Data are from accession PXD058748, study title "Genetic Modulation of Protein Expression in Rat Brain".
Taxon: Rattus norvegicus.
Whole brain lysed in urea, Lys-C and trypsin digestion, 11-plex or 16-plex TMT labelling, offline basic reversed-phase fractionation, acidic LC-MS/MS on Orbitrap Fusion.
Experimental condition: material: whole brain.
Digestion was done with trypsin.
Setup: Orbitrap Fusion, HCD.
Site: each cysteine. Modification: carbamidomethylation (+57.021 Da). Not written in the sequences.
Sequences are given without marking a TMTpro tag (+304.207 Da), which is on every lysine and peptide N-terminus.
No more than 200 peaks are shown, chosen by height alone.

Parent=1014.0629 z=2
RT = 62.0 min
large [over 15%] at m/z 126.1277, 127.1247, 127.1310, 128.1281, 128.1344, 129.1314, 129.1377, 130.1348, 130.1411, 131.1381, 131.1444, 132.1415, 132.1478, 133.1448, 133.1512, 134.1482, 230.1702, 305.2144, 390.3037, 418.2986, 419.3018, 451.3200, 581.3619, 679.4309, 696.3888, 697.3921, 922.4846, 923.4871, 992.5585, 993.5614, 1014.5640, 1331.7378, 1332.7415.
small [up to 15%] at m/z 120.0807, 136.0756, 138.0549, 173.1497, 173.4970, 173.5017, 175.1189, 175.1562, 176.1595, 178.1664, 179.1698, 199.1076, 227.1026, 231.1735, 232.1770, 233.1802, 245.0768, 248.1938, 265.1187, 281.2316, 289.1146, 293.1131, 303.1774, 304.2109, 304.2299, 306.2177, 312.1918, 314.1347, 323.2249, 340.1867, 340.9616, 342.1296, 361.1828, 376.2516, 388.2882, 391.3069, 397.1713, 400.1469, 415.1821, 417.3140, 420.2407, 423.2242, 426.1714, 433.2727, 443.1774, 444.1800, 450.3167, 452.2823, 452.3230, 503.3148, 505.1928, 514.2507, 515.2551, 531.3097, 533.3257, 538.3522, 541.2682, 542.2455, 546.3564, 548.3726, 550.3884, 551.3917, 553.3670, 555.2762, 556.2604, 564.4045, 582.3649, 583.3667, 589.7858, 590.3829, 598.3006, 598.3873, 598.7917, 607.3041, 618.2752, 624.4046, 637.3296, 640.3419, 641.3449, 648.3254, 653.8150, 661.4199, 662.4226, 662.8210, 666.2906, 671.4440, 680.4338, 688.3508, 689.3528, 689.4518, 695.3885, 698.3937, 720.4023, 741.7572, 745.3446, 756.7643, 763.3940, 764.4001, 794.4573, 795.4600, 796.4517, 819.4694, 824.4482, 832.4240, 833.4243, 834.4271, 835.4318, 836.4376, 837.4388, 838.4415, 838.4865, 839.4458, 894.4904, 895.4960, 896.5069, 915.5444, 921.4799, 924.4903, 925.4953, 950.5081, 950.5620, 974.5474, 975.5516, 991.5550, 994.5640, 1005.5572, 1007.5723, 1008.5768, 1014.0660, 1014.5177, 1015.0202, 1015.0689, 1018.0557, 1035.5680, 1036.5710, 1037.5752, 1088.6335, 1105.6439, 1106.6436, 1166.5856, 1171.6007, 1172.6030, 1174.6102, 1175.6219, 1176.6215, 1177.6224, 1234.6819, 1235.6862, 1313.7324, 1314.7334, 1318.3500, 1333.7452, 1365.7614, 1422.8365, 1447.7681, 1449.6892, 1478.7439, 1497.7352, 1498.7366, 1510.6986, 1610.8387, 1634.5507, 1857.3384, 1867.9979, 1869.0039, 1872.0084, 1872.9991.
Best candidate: IYDPEIPTDEVK
Match confidence: confident, 99%
Formula: C80[13C]14H149N15[15N]4O29
Theoretical neutral mass: 2026.1120 Da
Backbone bonds with an ion: 10 of 11
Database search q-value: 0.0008
Precursor neutral mass: 2026.111 Da
What each peak is:
ion	m/z
reporter	126.1277
reporter	127.1247
reporter	127.1310
reporter	128.1281
reporter	128.1344
reporter	129.1314
reporter	129.1377
reporter	130.1348
reporter	130.1411
reporter	131.1381
reporter	131.1444
reporter	132.1415
reporter	132.1478
reporter	133.1448
reporter	133.1512
reporter	134.1482
Imm-Y	136.0756
int PT	199.1076
int PE	227.1026
int DE	245.0768
intact tag	305.2144
intact tag isotope	306.2177
int IPT	312.1918
int PTD	314.1347
int PEI	340.1867
int DPE	342.1296
a1	390.3037
a1 isotope	391.3069
b1	418.2986
b1 isotope	419.3018
int PTDE	443.1774
int PTDE isotope	444.1800
y1	451.3200
y1 isotope	452.3230
int YDPE	505.1928
int PTDEV	542.2455
y2	550.3884
y2 isotope	551.3917
a2	553.3670
b2	581.3619
b2 isotope	582.3649
b2 2nd isotope	583.3667
y3-H2O	661.4199
y3-H2O isotope	662.4226
y3	679.4309
y3 isotope	680.4338
b3	696.3888
b3 isotope	697.3921
b3 2nd isotope	698.3937
y4	794.4573
y4 isotope	795.4600
a5	894.4904
a5 isotope	895.4960
a5 2nd isotope	896.5069
b5	922.4846
b5 isotope	923.4871
b5 2nd isotope	924.4903
y6-H2O	974.5474
y6-H2O isotope	975.5516
y6	992.5585
y6 isotope	993.5614
y6 2nd isotope	994.5640
precursor-NH3 2+	1005.5572
a6	1007.5723
precursor 2+	1014.0660
b6	1035.5680
b6 isotope	1036.5710
b6 2nd isotope	1037.5752
y7	1105.6439
y7 isotope	1106.6436
y8	1234.6819
y8 isotope	1235.6862
y9-H2O	1313.7324
y9-H2O isotope	1314.7334
y9	1331.7378
y9 isotope	1332.7415
y9 2nd isotope	1333.7452